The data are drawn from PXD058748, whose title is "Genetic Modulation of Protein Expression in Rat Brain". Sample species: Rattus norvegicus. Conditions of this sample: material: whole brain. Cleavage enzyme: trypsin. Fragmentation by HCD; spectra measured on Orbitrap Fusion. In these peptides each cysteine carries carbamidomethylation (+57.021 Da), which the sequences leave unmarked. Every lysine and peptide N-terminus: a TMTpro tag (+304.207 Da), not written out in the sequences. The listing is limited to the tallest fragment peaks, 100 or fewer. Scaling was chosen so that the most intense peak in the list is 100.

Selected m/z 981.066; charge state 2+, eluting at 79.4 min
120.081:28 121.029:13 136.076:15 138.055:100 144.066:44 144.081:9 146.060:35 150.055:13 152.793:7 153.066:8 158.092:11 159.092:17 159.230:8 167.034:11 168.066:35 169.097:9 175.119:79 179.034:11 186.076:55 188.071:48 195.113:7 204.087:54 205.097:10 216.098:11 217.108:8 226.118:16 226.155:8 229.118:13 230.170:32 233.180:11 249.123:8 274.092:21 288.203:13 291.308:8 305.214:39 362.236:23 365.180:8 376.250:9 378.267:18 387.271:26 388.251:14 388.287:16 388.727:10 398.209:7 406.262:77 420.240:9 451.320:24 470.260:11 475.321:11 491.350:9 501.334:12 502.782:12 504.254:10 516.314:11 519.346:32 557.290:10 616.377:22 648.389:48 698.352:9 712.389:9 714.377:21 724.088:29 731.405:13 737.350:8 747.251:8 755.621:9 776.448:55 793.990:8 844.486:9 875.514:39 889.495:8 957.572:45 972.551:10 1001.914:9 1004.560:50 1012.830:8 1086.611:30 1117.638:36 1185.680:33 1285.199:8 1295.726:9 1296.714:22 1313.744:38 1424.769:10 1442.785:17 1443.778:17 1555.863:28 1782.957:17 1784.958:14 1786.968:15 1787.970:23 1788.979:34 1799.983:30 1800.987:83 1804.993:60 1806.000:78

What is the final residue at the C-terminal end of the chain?
R, that is, arginine.

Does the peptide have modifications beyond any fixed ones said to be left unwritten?
Nope.

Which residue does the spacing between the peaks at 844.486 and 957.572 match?
Delta = 113.086; match: leucine or isoleucine (L/I) (residue mass 113.084).

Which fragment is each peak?
175.119 (y1 +R); 288.203 (y2 +L); 387.271 (y3 +V); 516.314 (y4 +E); 731.405 (y6 +NT); 844.486 (y7 +L); 957.572 (y8 +L); 1086.611 (y9 +E); 1185.680 (y10 +V); 1313.744 (y11 +Q); 1442.785 (y12 +E); 1555.863 (y13 +L); 406.262 (b1 +T); 519.346 (b2 +L); 648.389 (b3 +E); 776.448 (b4 +Q); 875.514 (b5 +V); 1004.560 (b6 +E); 1117.638 (b7 +L); 158.092 (y1-NH3); 714.377 (y6-NH3); 1295.726 (y11-H2O); 1296.714 (y11-NH3); 1424.769 (y12-H2O); 501.334 (b2-H2O); 378.267 (a1); 491.350 (a2); 972.551 (parent-NH3 2+); 470.260 (internal LEQV); 305.214 (cleaved tag); 1443.778 (y12 iso1)

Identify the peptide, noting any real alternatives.
TLEQVELLNTEVLR, 99%